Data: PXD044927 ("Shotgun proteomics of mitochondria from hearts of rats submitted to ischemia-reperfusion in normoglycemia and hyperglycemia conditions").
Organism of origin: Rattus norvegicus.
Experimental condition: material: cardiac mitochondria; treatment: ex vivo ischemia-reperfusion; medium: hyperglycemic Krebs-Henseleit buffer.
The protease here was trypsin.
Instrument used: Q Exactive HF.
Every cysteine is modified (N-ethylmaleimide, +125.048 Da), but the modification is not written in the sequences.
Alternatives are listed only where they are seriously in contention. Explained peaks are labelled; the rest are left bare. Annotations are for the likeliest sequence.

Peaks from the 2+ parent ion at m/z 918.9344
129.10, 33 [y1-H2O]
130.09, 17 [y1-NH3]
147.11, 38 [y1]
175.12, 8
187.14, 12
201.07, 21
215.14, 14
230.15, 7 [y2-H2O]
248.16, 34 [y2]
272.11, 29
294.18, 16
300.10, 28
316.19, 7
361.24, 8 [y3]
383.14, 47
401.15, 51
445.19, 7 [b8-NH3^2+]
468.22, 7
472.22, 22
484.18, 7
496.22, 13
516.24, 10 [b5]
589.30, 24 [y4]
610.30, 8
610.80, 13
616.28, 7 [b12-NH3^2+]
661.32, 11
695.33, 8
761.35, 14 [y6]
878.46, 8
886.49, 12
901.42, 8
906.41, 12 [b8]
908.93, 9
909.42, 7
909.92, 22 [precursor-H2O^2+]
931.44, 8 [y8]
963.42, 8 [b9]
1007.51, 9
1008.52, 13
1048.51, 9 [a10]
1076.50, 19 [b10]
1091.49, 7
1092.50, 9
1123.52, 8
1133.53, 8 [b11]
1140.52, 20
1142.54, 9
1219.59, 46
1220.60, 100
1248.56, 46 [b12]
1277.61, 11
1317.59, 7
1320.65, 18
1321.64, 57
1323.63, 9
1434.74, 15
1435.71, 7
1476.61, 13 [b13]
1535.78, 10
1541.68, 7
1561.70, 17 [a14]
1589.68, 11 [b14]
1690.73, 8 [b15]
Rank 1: GSSQREFNGLGDCLTK
Confidence in the match: 99%
Mods: only the fixed ones
Chemical formula: C76H121N23O28S
Monoisotopic mass: 1835.8472 Da
Precursor error: +3.8 ppm
Bond coverage: 9 of 15
Protein's organism: Rattus norvegicus
Order taken from the database: G1-R5, E6-N8
Likely also present: CATITPDEARVEEFK, 2+, precursor 917.44. Ions: y2 294.18, b2 300.10, b3 401.15, y8 1007.51, y10 1219.59, y11 1320.65